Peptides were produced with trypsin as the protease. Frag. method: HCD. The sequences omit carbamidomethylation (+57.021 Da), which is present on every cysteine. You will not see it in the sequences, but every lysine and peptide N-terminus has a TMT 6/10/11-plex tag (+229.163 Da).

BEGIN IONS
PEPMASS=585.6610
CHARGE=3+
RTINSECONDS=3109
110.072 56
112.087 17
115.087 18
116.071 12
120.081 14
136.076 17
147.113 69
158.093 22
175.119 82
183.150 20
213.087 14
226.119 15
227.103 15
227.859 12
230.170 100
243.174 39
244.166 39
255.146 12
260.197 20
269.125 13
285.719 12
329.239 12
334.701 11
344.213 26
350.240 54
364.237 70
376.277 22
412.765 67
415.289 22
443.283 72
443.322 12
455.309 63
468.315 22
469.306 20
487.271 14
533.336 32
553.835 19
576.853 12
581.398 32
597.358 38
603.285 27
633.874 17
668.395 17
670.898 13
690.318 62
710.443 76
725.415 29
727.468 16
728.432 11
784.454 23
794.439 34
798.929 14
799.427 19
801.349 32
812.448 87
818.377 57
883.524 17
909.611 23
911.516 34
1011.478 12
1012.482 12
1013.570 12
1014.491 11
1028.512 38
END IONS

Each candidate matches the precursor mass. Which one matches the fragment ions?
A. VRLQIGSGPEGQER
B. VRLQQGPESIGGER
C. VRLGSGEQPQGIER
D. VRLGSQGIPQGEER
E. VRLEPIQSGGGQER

The answer is E, VRLEPIQSGGGQER. Matched b and y ion counts: 4 for A, 3 for B, 3 for C, 3 for D and 14 for E.

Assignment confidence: 99%
Ions assigned:
175.12,y(1)
603.29,y(6)
690.32,y(7)
818.38,y(8)
1028.51,y(10)
329.24,b(1)
243.17,b(2)++
727.47,b(4)
364.24,b(4)++
412.77,b(5)++
469.31,b(6)++
533.34,b(7)++
576.85,b(8)++
633.87,b(10)++
158.09,y(1)-NH3
801.35,y(8)-NH3
1011.48,y(10)-NH3
468.32,b(2)-NH3
581.40,b(3)-NH3
710.44,b(4)-NH3
112.09,imm(R-NH3)
230.17,whole tag
1012.48,y(10)-NH3 isotope